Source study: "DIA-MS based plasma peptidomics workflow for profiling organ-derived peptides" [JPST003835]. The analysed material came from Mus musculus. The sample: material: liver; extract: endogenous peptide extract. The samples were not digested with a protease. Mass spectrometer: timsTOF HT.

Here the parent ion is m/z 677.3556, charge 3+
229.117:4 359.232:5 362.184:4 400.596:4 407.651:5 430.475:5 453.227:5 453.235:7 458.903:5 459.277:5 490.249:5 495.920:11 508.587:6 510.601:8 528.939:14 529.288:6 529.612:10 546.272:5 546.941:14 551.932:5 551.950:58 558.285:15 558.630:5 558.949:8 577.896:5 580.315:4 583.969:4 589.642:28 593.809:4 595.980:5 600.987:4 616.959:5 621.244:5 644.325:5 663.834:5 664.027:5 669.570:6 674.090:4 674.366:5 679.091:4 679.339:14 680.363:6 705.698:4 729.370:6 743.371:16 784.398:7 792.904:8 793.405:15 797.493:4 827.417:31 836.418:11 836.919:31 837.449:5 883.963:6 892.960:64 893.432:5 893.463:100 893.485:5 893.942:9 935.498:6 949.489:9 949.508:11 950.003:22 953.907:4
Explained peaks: 359.23: y(3) +LLN; 593.81: b(11)++; 679.34: b(13)++ +GN; 743.37: b(14)++ +Q; 792.90: b(15)++ +V; 836.42: b(16)++ +S; 892.96: b(17)++ +L; 949.51: b(18)++ +L; 229.12: y(2)-NH3; 827.42: b(7)-H2O; 784.40: b(15)-NH3++; 883.96: b(17)-H2O++; 893.46: b(17)++ M+1; 950.00: b(18)++ M+1
Peptide candidates:
- RNFEALNARGGGNQVSLLN, high
Modified residues: none | Elemental formula: C85H140N30O28 | Calculated mass: 2029.0453 Da | Mass error: -0.2 ppm | Source protein: Chromodomain-helicase-DNA-binding protein 4 (Chd4, Q6PDQ2) | Taxon: Mus musculus | Residues whose order the peaks leave open: R1-G11, G12-N13